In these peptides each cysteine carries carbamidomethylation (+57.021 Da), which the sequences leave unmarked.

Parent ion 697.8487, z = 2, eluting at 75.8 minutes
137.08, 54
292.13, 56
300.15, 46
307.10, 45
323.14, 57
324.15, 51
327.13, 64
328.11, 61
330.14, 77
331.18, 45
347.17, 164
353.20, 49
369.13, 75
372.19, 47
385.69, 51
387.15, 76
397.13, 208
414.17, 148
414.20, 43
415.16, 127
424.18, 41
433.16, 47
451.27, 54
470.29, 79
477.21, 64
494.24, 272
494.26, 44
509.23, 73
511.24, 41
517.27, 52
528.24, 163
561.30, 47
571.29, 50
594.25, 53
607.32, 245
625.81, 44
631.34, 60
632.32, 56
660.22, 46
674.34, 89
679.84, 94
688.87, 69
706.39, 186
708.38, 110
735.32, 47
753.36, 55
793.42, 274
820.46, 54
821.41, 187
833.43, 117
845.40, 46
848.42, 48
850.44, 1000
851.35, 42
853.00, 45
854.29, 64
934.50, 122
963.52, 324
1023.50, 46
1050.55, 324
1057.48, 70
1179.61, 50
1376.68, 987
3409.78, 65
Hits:
  QSESLGSVLFGDR (prob. 0.99)
PTMs: none
Elemental formula: C59H95N17O22
Theoretical neutral mass: 1393.6838 Da
Matched intensity: 47%
Backbone bonds with an ion: 9 of 12
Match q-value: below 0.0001
From protein: Transmembrane 9 superfamily protein C1105.08 (SPBC1105.08, Q9Y819)
Location: 83-95
Measured neutral mass: 1393.683 Da
Assignments: y3 at 347.17, y4 at 494.24, y5 at 607.32, y6 at 706.39, y7 at 793.42, y8 at 850.44, y9 at 963.52, y10 at 1050.55, y11 at 1179.61, y3-NH3 at 330.14, y4-NH3 at 477.21, y8-NH3 at 833.43, y10-NH3²⁺ at 517.27, b3-H2O at 327.13, b3-NH3 at 328.11, b4-H2O at 414.17, b5-NH3 at 528.24

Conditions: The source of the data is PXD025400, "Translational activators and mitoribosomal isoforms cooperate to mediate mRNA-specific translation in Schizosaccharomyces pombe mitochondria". The sample was taken from Schizosaccharomyces pombe 927. Sample details: material: mitochondria; extract: anti-cMyc immunoprecipitate. The sample was digested using trypsin. The measurements were made on timsTOF Pro.